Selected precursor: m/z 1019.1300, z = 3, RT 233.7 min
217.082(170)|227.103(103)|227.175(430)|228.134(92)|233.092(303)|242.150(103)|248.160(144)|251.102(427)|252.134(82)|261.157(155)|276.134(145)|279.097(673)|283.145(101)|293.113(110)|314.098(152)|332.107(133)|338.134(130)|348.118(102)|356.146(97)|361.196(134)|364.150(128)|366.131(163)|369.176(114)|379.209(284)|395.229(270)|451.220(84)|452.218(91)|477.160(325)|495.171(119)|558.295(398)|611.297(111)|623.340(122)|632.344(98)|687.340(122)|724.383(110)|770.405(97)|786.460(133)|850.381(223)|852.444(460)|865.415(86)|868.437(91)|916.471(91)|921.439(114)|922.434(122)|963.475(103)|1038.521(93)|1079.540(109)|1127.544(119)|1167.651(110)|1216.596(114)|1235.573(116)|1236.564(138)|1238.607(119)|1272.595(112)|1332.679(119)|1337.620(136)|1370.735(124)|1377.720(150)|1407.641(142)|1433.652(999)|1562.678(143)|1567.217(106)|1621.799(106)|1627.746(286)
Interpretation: YDSEFQTMLQ(deam)HLQPTAENAYEYFTK
Assignment confidence: very weak
Other possibilities: YDSEFQ(deam)TMLQHLQPTAENAYEYFTK (very weak); YDSEFQTMLQHLQ(deam)PTAENAYEYFTK (very weak); YDSEFQTMLQHLQPTAENAYEYFTK at M+1 (very weak)
Measured neutral mass: 3054.368 Da
Matched peaks for the leading candidate: 248.160: y2, 395.229: y3, 558.295: y4, 687.340: y5, 921.439: y7, 1235.573: y10, 1433.652: y12, 279.097: b2, 366.131: b3, 495.171: b4, 452.218: y7-H2O²⁺, 1272.595: y21-NH3²⁺, 348.118: b3-H2O, 477.160: b4-H2O, 251.102: a2, 338.134: a3, 314.098: int DSE-H2O, 332.107: int DSE, 364.150: int SEF, 379.209: int HLQ, 922.434: y7 13C

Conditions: Sample: Homo sapiens. Protease used: trypsin. Precursors were fragmented using HCD.